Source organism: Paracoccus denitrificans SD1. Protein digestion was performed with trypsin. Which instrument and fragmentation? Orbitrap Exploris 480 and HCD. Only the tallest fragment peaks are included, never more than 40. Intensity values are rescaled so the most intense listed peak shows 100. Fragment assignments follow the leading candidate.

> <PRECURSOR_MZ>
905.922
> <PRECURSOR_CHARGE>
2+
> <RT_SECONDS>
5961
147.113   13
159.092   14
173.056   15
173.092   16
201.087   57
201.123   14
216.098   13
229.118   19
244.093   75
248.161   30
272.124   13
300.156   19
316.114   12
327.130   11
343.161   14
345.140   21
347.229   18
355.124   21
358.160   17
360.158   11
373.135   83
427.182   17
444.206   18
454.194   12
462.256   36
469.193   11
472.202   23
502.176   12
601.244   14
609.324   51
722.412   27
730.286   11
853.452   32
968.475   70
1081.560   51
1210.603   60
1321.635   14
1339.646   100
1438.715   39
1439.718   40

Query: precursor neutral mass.
(m/z − 1.00728) × 2 = 1809.829 Da.

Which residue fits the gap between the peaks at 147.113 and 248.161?
Gap of 101.048 observed, consistent with residue mass 101.048 for threonine (T).

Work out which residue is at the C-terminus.
K (lysine).

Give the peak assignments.
y11 (1339.646); b4 (373.135); b3 (244.093); y8 (968.475); y10 (1210.603); internal-AE (201.087); y9 (1081.560); y5 (609.324); y12 iso1 (1439.718); y12 (1438.715); y4 (462.256); y7 (853.452); y2 (248.161); y6 (722.412); b5 (472.202); a4 (345.140); b4-H2O (355.124); internal-EV (229.118); internal-AEV (300.156); y3 (347.229); a5 (444.206); internal-EVE (358.160); internal-AE-CO (173.092); b2 (173.056); b6 (601.244); y11-H2O (1321.635); internal-VT (201.123); a3 (216.098); y1 (147.113); b5-H2O (454.194); internal-DAE (316.114); b7 (730.286); internal-IDM (360.158)

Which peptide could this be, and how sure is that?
{"GDAEVEEIDMLFDVTK": "firm, 99%"}

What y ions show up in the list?
y1, y2, y3, y4, y5, y6, y7, y8, y9, y10, y11 and y12.

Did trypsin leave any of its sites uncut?
None present.